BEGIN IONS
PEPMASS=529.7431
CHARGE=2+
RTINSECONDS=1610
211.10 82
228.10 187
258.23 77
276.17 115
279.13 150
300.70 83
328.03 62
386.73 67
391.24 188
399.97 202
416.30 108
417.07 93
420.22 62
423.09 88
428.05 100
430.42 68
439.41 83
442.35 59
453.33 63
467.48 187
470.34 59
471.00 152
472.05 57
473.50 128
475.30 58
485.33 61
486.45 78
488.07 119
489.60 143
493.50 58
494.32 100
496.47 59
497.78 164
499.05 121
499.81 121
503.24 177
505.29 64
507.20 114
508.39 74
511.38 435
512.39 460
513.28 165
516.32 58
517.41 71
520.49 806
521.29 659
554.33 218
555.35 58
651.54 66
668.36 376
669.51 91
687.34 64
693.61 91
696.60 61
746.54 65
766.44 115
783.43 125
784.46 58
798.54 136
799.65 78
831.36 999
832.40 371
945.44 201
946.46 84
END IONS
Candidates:
* LNYNYDEK (confidence 99%)
Modified residues: none; Formula: C47H67N11O17; Precursor error: +0.0 ppm; Explained intensity: 45%; Cleavages seen: 5 of 7; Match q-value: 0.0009; Order not shown by the fragments: Y5-D6, E7-K8
Peaks accounted for: y(2) (276.17); y(4) (554.33); y(5) (668.36); y(6) (831.36); y(6)^2+ (416.30); y(7) (945.44); y(7)^2+ (473.50); b(2) (228.10); b(4) (505.29); b(6) (783.43); y(2)-H2O (258.23); b(2)-NH3 (211.10); b(6)-NH3 (766.44); y(3) or b(3) (391.24); precursor-H2O^2+ (520.49); y(4) M+1 (555.35); y(5) M+1 (669.51); b(6) M+1 (784.46); y(6) M+1 (832.40); y(7) M+1 (946.46)

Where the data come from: The digest was prepared with trypsin. Precursors were fragmented using CID; instrument: LTQ Orbitrap Velos. MS2 resolution: low (0.5 m/z tolerance).